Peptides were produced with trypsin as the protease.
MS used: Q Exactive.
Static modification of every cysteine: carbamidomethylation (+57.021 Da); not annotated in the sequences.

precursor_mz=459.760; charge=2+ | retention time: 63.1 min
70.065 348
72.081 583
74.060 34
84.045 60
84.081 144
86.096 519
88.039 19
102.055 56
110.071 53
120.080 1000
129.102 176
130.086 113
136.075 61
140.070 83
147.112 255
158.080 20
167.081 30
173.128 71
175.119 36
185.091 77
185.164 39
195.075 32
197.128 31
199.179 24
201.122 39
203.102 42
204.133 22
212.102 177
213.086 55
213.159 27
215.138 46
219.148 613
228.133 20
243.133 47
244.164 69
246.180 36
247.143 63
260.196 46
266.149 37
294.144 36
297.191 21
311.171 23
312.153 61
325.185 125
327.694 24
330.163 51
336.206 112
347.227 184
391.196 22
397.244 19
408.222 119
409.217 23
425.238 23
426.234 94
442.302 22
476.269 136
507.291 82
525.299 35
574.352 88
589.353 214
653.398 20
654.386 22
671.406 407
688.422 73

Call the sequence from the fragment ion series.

Precursor m/z 459.760, charge 2+, neutral mass 917.505 Da.

y series (read from the C-terminus; start 19.018, water plus a proton):
y1 147.112: +128.094 = K
y2 260.196: +113.084 = L/I
y3 347.227: +87.031 = S
y4 476.269: +129.042 = E
y5 589.353: +113.084 = L/I
y6 688.422: +99.069 = V
Step from the final y ion to the whole peptide (MH+): 230.09 = a mass that would fit E + T, or M + V

Sequence with mass gaps: <230.09>VLESLK. L stands for leucine or isoleucine, which have the same mass.

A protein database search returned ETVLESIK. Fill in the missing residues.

230.09: ET, 230.090 by calculation
Its calculated mass is 917.507 Da, and the precursor gives 917.505.

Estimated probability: 99%
Peaks accounted for: 72.081 Imm-V; 74.060 Imm-T; 84.045 Imm-E-H2O; 84.081 Imm-K-NH3; 86.096 Imm-L/I; 102.055 a1; 129.102 y1-H2O; 130.086 y1-NH3; 147.112 y1; 173.128 TV-CO internal; 185.164 VL-CO internal; 201.122 TV internal; 203.102 a2; 213.086 b2-H2O; 213.159 VL internal; 215.138 LE-CO internal; 243.133 LE internal; 260.196 y2; 312.153 b3-H2O; 330.163 b3; 347.227 y3; 425.238 b4-H2O; 476.269 y4; 589.353 y5; 688.422 y6